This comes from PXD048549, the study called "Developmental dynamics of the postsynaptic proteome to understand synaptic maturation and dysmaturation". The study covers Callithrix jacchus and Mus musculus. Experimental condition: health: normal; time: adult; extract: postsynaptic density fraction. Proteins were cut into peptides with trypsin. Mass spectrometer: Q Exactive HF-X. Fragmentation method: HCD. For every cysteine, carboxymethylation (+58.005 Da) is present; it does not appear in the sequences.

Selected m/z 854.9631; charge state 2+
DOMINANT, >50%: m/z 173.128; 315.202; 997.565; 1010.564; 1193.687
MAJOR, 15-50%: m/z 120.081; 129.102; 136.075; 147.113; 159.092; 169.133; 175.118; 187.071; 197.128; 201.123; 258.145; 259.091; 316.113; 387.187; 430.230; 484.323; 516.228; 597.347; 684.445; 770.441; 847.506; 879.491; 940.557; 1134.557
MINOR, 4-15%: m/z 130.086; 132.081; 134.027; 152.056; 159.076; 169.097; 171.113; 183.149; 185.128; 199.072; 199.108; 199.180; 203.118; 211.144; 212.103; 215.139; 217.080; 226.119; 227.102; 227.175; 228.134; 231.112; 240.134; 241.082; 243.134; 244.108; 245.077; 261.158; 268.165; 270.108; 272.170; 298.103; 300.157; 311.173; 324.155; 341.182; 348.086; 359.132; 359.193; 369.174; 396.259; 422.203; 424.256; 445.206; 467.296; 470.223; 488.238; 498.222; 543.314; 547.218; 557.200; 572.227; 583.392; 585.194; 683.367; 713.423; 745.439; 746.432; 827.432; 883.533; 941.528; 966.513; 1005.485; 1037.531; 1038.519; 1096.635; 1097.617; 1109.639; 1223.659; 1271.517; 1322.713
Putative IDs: {"SLGEEPVGGLGGLLDPAK": "confident"}
Modified residues: none | Molecular formula: C75H125N19O26 | Calculated mass: 1707.9043 Da | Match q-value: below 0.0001 | Precursor neutral mass: 1707.912 Da
Peak annotations:
ion	m/z
y13	1193.687
y3	315.202
y11	997.565
a2	173.128
int(GEE)	316.113
b2	201.123
y8	770.441
y1-H2O	129.102
b3	258.145
y1	147.113
y13²⁺	597.347
b4	387.187
y4	430.230
b5	516.228
b4-H2O	369.174
y12	1096.635
y1-NH3	130.086
y7	713.423
b5-H2O	498.222
a5	488.238
y5	543.314
a4	359.193
int(LGE)	300.157
b3-H2O	240.134
int(GGL)	228.134
int(GEE-H2O)	298.103
int(PVGGL)	424.256
int(PVGG)	311.173
Apparently also in the isolation window: GWDENVYYTVPLVR/2 at m/z 855.92, with y1 175.118, b2 244.108, b3 359.132, y4 484.323, y5 583.392, y6 684.445, y7 847.506, y8 1010.564, y9 1109.639